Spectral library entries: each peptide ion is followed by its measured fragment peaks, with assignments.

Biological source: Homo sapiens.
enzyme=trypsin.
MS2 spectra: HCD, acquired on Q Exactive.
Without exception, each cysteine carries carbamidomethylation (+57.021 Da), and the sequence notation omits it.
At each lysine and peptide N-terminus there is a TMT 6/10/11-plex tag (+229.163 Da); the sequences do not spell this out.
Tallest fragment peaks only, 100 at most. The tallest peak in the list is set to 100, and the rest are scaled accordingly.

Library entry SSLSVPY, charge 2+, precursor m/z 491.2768
101.071; 1
102.055; 2
104.053; 1
106.050; 1
110.071; 4
116.071; 2
120.081; 6
136.076; 6 (imm Y)
165.054; 2
166.086; 1
173.149; 3
175.119; 2
175.156; 1
176.159; 2
182.081; 6 (y1+)
186.153; 1
188.159; 2
229.165; 1
230.170; 27 (tag ion)
233.128; 4
273.212; 1
279.133; 100 (y2+)
289.207; 3 (a1+)
315.259; 2
317.202; 12 (b1+)
343.253; 2
344.213; 2
345.197; 2
359.212; 1
375.273; 1
376.239; 5 (a2+)
376.275; 12
386.223; 3 (b2-H2O+)
404.233; 26 (b2+)
443.782; 1
457.297; 3
463.307; 1
471.312; 2
487.306; 2
489.323; 16 (a3+)
489.358; 1
499.306; 4 (b3-H2O+)
500.304; 2
516.317; 1
517.318; 41 (b3+)
543.345; 1
558.345; 1
558.790; 2
560.287; 1
560.360; 4
563.302; 1
565.323; 1
568.328; 1
571.337; 3
574.339; 6
576.354; 20 (a4+)
585.335; 2
586.339; 42 (b4-H2O+)
588.283; 2
590.339; 1
603.345; 3
604.349; 76 (b4+)
607.326; 2
657.413; 4
659.860; 1
660.358; 1
675.422; 12 (a5+)
684.422; 2
685.407; 5 (b5-H2O+)
687.384; 2
703.418; 5 (b5+)
Assignment confidence: firm, 98%